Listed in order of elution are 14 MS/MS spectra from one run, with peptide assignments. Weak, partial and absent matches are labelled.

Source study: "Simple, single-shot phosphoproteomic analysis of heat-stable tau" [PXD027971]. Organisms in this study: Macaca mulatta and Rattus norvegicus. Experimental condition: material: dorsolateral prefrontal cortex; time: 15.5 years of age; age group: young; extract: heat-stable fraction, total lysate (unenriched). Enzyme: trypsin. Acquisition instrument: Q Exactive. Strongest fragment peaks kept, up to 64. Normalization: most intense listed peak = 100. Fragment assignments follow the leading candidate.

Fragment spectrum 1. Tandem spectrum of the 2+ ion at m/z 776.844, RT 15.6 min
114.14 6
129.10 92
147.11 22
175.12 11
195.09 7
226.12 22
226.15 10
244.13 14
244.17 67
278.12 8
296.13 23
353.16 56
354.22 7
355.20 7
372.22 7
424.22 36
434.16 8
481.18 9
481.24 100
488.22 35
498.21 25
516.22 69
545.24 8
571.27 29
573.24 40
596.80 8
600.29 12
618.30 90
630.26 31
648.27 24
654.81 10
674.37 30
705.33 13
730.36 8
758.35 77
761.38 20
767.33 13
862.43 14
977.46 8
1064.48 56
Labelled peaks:
y1+	147.11
y2+	244.17
y3+	372.22
y7+	761.38
y8+	862.43
y9+	977.46
y10+	1064.48
y11++	596.80
y1-H2O+	129.10
y2-H2O+	226.15
y3-H2O+	354.22
y3-NH3+	355.20
precursor-H2O++	767.33
Peptide call: EDDKSDTSSSQQPK isolated at M+1 - confident, 99%
Modifications: none; Intensity explained: 29%; Bond coverage: 8 of 13

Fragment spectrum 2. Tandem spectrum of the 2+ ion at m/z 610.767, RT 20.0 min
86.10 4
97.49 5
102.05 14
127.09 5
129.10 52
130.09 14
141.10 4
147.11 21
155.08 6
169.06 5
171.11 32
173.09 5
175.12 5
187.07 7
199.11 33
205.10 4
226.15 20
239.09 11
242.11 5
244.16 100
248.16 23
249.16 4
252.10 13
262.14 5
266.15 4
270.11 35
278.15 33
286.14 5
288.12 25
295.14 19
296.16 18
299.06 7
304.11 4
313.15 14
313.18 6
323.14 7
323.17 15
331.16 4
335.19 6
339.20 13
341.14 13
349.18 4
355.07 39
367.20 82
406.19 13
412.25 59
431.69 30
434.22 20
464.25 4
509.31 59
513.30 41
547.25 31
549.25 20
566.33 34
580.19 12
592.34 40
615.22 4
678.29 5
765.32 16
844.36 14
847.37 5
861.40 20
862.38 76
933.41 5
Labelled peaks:
y1+	147.11
y2+	248.16
y4+	434.22
y5+	549.25
y6+	678.29
y7+	765.32
y8+	862.38
y8++	431.69
y9+	933.41
b2+	187.07
b3+	288.12
y1-H2O+	129.10
y1-NH3+	130.09
y8-H2O+	844.36
b2-H2O+	169.06
b3-H2O+	270.11
b4-H2O+	341.14
a1+	102.05
internal-PSEN[Deamidated]GE	615.22
Peptide call: EGTAPSEN[Deamidated]GETK - confident, 99%
Modifications: deamidation on N8; Intensity explained: 32%; Bond coverage: 9 of 11

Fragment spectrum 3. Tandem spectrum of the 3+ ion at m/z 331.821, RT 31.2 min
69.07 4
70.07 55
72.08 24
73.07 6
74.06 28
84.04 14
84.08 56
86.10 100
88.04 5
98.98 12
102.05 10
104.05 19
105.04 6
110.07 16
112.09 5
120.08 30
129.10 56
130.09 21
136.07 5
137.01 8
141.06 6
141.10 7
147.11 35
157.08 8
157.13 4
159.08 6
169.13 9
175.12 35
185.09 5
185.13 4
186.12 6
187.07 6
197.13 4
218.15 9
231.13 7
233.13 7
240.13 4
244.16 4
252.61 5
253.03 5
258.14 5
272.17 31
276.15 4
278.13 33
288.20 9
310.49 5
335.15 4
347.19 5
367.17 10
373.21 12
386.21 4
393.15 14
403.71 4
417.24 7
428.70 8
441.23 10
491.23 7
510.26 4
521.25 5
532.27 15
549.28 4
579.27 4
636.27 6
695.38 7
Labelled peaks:
y1+	175.12
y2+	278.13
y3+	393.15
y4+	521.25
y5+	636.27
y6++	367.17
y4-NH3++	252.61
b2-CH4SO+	197.13
a2+	233.13
precursor-CH4SO+++	310.49
P immonium	70.07
K-NH3 immonium	84.08
L/I immonium	86.10
D immonium	88.04
M immonium	104.05
R-NH3 immonium	112.09
Peptide call: M[Oxidation]LPDKDCR - confident, 98%
Modifications: oxidation on M1; Intensity explained: 42%; Bond coverage: 6 of 7

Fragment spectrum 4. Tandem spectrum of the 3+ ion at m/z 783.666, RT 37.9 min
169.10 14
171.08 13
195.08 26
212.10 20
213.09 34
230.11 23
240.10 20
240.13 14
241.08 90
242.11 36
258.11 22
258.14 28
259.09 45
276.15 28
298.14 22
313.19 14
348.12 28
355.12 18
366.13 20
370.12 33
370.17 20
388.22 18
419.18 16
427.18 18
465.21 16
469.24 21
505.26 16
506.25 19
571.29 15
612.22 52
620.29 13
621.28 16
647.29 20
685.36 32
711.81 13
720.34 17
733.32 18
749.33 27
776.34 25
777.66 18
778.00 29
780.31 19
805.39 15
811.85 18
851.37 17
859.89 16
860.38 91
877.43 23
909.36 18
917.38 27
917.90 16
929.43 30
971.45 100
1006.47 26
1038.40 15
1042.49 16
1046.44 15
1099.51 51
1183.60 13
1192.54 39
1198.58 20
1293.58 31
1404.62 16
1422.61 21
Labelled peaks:
y2+	276.15
y4+	505.26
y5+	620.29
y6+	749.33
y7+	877.43
y8+	1006.47
y10+	1192.54
y11+	1293.58
y11++	647.29
y12+	1422.61
y12++	711.81
y13++	776.34
y14++	811.85
y15++	860.38
y18++	1046.44
b2+	258.11
y2-H2O+	258.14
y12-H2O+	1404.62
y15-H2O++	851.37
b2-H2O+	240.10
b2-NH3+	241.08
b3-NH3+	370.12
b5-H2O+	612.22
b7-H2O+	780.31
b8-H2O+	909.36
b9-H2O+	1038.40
a2+	230.11
precursor-H2O+++	777.66
precursor-NH3+++	778.00
internal-PA	169.10
internal-NP	212.10
internal-EE	259.09
internal-PAE	298.14
internal-PAEE	427.18
Peptide call: QEEENPAEETGEEKQ[Deamidated]DTQEK - possible, 50%; QEEENPAEETGEEKQDTQ[Deamidated]EK - possible, 45%
These differ only in where the modification sits.

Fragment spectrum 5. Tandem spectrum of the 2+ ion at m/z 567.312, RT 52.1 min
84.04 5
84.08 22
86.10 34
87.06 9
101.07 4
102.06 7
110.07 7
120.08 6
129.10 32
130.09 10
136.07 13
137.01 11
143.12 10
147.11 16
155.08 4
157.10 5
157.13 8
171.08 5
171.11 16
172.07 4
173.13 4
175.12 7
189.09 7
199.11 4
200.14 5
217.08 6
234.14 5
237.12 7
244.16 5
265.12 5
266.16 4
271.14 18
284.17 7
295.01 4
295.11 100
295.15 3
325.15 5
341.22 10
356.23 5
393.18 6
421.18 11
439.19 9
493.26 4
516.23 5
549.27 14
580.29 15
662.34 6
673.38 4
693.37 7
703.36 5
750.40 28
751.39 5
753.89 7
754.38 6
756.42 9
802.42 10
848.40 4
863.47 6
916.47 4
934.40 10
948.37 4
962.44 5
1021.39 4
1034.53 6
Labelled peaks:
y1+	147.11
y2+	234.14
y5+	493.26
y6+	580.29
y7+	693.37
y8+	750.40
y9+	863.47
y11+	1034.53
b2+	157.10
b3+	271.14
y1-NH3+	130.09
a2+	129.10
K-NH3 immonium	84.08
L/I immonium	86.10
N immonium	87.06
Peptide call: VGNLGISGTTSK - confident, 99%
Modifications: none; Intensity explained: 34%; Bond coverage: 9 of 11

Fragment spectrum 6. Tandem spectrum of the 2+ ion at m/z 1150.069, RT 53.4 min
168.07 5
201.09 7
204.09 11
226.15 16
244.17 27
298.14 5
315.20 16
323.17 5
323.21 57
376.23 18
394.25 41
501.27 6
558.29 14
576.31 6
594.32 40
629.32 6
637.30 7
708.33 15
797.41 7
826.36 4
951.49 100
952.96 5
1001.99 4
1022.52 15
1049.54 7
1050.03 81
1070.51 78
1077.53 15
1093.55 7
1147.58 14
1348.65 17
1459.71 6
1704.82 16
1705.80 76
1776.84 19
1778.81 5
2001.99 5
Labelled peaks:
y2+	244.17
y3+	315.20
y5+	501.27
y6+	558.29
y7+	629.32
y9+	797.41
y11+	951.49
y12+	1022.52
y13+	1093.55
y18+	1705.80
y19+	1776.84
y20++	952.96
y21+	2001.99
y22++	1050.03
b2+	201.09
b3+	298.14
b6+	594.32
b10+	1077.53
b13+	1348.65
y2-H2O+	226.15
b6-H2O+	576.31
internal-APGP	323.17
internal-PPK	323.21
internal-PPKA	394.25
Peptide call: AEPPKAPEQEQ[Deamidated]AAPGPAAGGEAPK - probable, 95%; AEPPKAPEQ[Deamidated]EQAAPGPAAGGEAPK - unlikely, 5%
These differ only in where the modification sits.
Modifications: deamidation on Q11; Intensity explained: 76%; Bond coverage: 15 of 23; Protein: Brain abundant membrane attached signal protein 1 (BASP1, H9ERL9); Position in protein: 98-121

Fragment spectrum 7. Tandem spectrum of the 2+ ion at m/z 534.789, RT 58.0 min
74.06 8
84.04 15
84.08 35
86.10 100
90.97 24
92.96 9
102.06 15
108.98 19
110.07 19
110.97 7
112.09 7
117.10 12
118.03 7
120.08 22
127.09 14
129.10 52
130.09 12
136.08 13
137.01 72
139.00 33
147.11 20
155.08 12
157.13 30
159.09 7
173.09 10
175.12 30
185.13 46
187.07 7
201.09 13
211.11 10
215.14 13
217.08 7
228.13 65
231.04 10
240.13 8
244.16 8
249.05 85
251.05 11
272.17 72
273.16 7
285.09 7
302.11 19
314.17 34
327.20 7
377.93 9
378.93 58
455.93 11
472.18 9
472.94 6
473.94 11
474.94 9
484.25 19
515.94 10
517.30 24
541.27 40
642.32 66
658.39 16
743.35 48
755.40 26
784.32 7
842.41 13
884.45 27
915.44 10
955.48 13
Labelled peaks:
y1+	175.12
y4+	484.25
y5+	541.27
y6+	642.32
y7+	755.40
y8+	884.45
y9+	955.48
b2+	185.13
b3+	314.17
a2+	157.13
T immonium	74.06
L/I immonium	86.10
R-NH3 immonium	112.09
Peptide call: IAQ[Deamidated]ITGPPDR - confident, 99%
Modifications: deamidation on Q3; Intensity explained: 30%; Bond coverage: 7 of 9

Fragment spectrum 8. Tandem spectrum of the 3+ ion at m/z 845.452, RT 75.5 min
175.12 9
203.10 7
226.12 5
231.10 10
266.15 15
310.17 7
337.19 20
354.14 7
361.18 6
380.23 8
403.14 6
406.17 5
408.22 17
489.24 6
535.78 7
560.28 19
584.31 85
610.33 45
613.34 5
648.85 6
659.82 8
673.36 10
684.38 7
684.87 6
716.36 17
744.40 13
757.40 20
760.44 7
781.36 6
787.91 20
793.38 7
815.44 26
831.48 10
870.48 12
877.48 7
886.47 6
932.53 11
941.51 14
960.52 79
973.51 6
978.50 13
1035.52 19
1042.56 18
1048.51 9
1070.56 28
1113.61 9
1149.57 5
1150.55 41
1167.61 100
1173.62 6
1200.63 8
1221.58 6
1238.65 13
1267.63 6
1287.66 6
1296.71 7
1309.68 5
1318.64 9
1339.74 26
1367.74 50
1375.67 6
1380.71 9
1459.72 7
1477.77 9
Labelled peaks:
y1+	175.12
y8+	716.36
y9+	815.44
y9++	408.22
y10+	886.47
y11+	973.51
y12+	1070.56
y12++	535.78
y13+	1167.61
y13++	584.31
y14+	1238.65
y15+	1309.68
y16+	1380.71
y17+	1477.77
y18++	787.91
b8+	760.44
b9+	831.48
b10+	960.52
b13++	613.34
b14+	1296.71
b14++	648.85
b15+	1367.74
b15++	684.38
a10+	932.53
a15+	1339.74
internal-PAP	266.15
internal-PPAA	337.19
Peptide call: AAPRPAPVAQ[Deamidated]PPAAAPPSAVGSSAAAPR - confident, 99%
Modifications: deamidation on Q10; Intensity explained: 60%; Bond coverage: 14 of 27

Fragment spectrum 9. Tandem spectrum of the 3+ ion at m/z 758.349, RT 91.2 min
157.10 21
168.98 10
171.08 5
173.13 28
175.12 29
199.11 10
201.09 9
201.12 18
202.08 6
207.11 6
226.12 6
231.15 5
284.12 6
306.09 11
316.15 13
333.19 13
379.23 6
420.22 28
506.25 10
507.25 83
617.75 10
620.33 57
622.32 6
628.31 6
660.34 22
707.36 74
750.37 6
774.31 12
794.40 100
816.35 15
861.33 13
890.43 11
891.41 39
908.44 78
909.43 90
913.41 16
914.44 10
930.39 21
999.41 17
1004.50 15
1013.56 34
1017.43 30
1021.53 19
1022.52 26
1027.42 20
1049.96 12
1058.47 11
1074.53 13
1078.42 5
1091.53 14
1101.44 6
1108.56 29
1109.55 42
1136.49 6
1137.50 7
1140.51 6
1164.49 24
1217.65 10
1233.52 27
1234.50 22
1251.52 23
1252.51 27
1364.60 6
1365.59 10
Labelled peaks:
y1+	175.12
y3+	333.19
y4+	420.22
y5+	507.25
y6+	620.33
y7+	707.36
y8+	794.40
y9+	908.44
y10+	1021.53
y11+	1108.56
y12++	628.31
y20++	1058.47
b2+	157.10
b8+	816.35
b9+	930.39
b10+	1017.43
b11+	1164.49
b12+	1251.52
b13+	1364.60
y9-H2O+	890.43
y9-NH3+	891.41
y10-NH3+	1004.50
y11-NH3+	1091.53
y20-NH3++	1049.96
b3-H2O+	226.12
b10-H2O+	999.41
b12-H2O+	1233.52
b12-NH3+	1234.50
b12-NH3++	617.75
a11+	1136.49
internal-SL-CO	173.13
internal-SL	201.12
internal-NS	202.08
a11+ 13C	1137.50
b12+ 13C	1252.51
Peptide call: GVSGDRDENSFSLNSSLSSSAR isolated at M+1 - probable, 90%
Modifications: none; Intensity explained: 68%; Bond coverage: 14 of 21

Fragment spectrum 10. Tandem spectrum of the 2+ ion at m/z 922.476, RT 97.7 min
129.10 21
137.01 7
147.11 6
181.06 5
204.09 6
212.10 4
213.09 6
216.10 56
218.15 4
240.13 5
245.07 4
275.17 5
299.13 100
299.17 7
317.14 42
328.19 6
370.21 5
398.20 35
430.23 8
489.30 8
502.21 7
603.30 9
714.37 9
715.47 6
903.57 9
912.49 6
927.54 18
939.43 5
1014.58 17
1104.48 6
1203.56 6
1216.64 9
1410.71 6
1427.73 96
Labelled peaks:
y1+	147.11
y2+	275.17
y4+	489.30
y6+	715.47
y8+	927.54
y9+	1014.58
y11+	1216.64
y13+	1427.73
y13++	714.37
b2+	216.10
b3+	317.14
y1-H2O+	129.10
y13-NH3+	1410.71
b3-H2O+	299.13
b4-H2O+	398.20
internal-PN	212.10
internal-PD	213.09
Peptide call: SQTVPNSDSPDLLTLQK isolated at M+1 - confident, 99%
Modifications: none; Intensity explained: 81%; Bond coverage: 10 of 16

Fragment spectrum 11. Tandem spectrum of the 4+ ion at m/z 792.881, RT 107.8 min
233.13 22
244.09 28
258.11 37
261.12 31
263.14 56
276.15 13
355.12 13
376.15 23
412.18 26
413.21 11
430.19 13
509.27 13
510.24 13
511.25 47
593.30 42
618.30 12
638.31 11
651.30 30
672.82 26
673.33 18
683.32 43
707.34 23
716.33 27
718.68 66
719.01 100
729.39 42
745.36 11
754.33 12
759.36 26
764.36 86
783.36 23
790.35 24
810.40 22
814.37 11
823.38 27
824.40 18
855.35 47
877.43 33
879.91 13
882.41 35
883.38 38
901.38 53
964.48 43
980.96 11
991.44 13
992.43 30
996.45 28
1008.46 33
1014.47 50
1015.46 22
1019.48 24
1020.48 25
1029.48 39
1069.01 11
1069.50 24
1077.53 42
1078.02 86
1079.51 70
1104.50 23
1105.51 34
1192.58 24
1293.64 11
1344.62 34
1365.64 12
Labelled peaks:
y2+	276.15
y3+	413.21
y6+	745.36
y7+	882.41
y8+	1019.48
y8++	510.24
y11+	1344.62
y11++	672.82
y14++	823.38
y15++	879.91
y17++	980.96
y18++	1029.48
y19++	1078.02
y19+++	719.01
b3+	258.11
b5+	430.19
b9+	901.38
b10+	1014.47
y14-H2O++	814.37
y18-H2O++	1020.48
y19-H2O++	1069.01
y19-NH3++	1069.50
b5-H2O+	412.18
b6-H2O+	511.25
b9-H2O+	883.38
b10-H2O+	996.45
internal-DQ	244.09
Peptide call: AGEATVEDQIPPSN[Deamidated]LETAPVEHHQGFHEK - likely, 80%; another sequence or form - unlikely, 20%

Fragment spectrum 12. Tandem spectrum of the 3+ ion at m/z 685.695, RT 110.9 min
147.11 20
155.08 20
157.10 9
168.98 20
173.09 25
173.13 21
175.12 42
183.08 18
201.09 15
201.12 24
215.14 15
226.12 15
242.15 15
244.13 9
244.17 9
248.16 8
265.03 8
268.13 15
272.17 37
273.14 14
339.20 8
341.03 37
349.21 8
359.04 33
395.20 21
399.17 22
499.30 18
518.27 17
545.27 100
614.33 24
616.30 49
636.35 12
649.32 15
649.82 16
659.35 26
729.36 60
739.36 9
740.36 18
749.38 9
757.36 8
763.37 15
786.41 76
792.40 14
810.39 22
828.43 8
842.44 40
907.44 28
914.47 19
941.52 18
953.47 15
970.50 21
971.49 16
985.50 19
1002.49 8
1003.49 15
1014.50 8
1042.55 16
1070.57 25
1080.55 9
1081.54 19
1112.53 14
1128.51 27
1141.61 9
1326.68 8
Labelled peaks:
y1+	175.12
y5+	545.27
y5++	273.14
y6+	616.30
y8+	786.41
y9+	914.47
y10+	985.50
y12++	614.33
b2+	157.10
b3+	244.13
b8+	828.43
b9+	941.52
b10+	1070.57
b11+	1141.61
b13+	1326.68
b3-H2O+	226.12
internal-GLA	242.15
internal-GLAP	339.20
Peptide call: VGSSMRPLLQ[Deamidated]AQGLAPSGER - confident, 99%
Modifications: deamidation on Q10; Intensity explained: 35%; Bond coverage: 11 of 19

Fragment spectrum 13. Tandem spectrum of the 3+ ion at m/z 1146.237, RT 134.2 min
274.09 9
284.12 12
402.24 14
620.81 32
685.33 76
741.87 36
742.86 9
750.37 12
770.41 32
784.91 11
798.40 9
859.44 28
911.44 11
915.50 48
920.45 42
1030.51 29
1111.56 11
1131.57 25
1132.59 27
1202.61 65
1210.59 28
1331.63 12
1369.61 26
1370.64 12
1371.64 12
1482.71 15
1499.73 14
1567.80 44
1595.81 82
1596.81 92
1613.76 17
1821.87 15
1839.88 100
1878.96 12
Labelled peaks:
y4+	402.24
y10+	915.50
y11+	1030.51
y12+	1131.57
y13+	1202.61
y14+	1331.63
y16+	1499.73
y16++	750.37
y18+	1613.76
y20+	1839.88
y20++	920.45
b10+	1111.56
b11++	620.81
b12++	685.33
b13+	1482.71
b13++	741.87
b14+	1595.81
b14++	798.40
b17+	1878.96
y20-H2O+	1821.87
y20-H2O++	911.44
internal-PEG	284.12
y12+ 13C	1132.59
b14+ 13C	1596.81
Peptide call: RLPHNATTGYEELLPEGGPAEATDGSGALQGGLR isolated at M+2 - probable, 90%
Modifications: none; Intensity explained: 79%; Bond coverage: 14 of 33

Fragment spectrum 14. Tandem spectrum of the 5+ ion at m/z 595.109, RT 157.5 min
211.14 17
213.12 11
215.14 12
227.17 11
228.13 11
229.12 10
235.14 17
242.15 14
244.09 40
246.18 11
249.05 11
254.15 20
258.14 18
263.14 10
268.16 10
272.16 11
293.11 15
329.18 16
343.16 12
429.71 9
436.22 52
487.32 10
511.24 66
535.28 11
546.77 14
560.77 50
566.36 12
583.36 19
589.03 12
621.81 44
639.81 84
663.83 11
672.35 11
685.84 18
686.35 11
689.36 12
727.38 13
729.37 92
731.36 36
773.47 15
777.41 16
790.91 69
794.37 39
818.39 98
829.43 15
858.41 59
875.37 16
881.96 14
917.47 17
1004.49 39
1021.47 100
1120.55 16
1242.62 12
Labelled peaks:
y2+	246.18
y4+	436.22
y5+	535.28
y6+	672.35
y7+	729.37
y8+	858.41
y8++	429.71
y9+	1021.47
y9++	511.24
y10+	1120.55
y10++	560.77
y12++	639.81
b3+	244.09
b13++	685.84
b15++	790.91
y23-NH3++	1242.62
b17-H2O++	881.96
b18-H2O++	917.47
internal-PL	211.14
internal-IT	215.14
internal-LL	227.17
internal-IN	228.13
internal-DI	229.12
internal-VY-CO	235.14
internal-SAV	258.14
internal-VY	263.14
internal-YE	293.11
internal-DIN	343.16
Peptide call: GADINAPDKHHITPLLSAVYEGHVSCVK - probable, 90%
Modifications: none; Intensity explained: 62%; Bond coverage: 12 of 27